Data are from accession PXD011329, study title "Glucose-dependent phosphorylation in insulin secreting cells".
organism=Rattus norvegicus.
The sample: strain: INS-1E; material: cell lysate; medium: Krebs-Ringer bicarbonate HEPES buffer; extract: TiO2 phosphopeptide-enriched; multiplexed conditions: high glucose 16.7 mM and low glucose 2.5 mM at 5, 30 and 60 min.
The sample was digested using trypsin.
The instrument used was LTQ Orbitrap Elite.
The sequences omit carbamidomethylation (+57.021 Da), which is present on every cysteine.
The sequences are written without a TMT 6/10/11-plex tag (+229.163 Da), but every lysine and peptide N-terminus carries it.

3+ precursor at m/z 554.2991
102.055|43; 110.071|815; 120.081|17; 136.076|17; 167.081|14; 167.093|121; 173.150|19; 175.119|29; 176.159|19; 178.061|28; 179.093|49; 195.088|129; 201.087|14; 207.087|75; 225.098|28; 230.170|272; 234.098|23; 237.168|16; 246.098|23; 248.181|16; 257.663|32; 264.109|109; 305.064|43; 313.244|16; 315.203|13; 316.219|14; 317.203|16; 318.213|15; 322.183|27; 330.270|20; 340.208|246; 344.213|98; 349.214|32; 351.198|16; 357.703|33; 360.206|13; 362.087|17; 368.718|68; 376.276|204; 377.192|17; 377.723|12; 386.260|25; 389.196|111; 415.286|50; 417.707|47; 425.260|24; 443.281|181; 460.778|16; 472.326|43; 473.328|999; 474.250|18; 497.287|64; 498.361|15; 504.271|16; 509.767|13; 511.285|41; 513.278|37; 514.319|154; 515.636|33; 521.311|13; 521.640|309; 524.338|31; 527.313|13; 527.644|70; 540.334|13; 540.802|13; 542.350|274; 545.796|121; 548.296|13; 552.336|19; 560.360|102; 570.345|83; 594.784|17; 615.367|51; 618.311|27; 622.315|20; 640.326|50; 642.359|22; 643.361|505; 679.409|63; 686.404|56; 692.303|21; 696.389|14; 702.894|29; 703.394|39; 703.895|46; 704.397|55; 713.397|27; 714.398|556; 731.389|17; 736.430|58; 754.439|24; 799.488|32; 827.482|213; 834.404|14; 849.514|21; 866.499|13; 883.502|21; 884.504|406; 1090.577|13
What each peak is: immonium E 102.06, immonium H 110.07, internal-GH-CO 167.09, internal-GH 195.09, internal-AE 201.09, intact tag 230.17, y2++ 237.17, internal-HS[Phospho] 305.06, a1 316.22, y4-H3PO4++ 340.21, b1 344.21, internal-GHS[Phospho] 362.09, y5-H3PO4++ 368.72, y1 376.28, y4++ 389.20, a2 415.29, y5++ 417.71, y6-H3PO4++ 425.26, b2 443.28, y7-H3PO4++ 460.78, y2 473.33, y6++ 474.25, b3-NH3 497.29, y7++ 509.77, b8++ 511.29, b3 514.32, p-H3PO4+++ 521.64, y3-H3PO4 542.35, b9-H3PO4++ 545.80, p-H2O+++ 548.30, b9++ 594.78, a4 615.37, y3-H2O 622.32, y3 640.33, b4 643.36, y4-H3PO4 679.41, a5 686.40, b5-H2O 696.39, b5 714.40, y5-H3PO4 736.43, a6 799.49, b6 827.48, y5 834.40, y6-H3PO4 849.51, b7-H2O 866.50, b7 884.50, b9-H3PO4 1090.58
Proposed sequence: NVAEALGHS[Phospho]PK
How sure: secure
Close rivals: -
Mods: phosphorylation on S9
Molecular formula: C64[13C]8H120N17[15N]2O23P
Monoisotopic mass: 1659.8751 Da
Precursor mass error: +0.2 ppm
Intensity explained: 81%
Bond coverage: 10 of 10
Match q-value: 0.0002
Source protein: Interferon regulatory factor 2 binding protein 1 (Irf2bp1, D4AAZ8)
Residues: 428-438
Species: Rattus norvegicus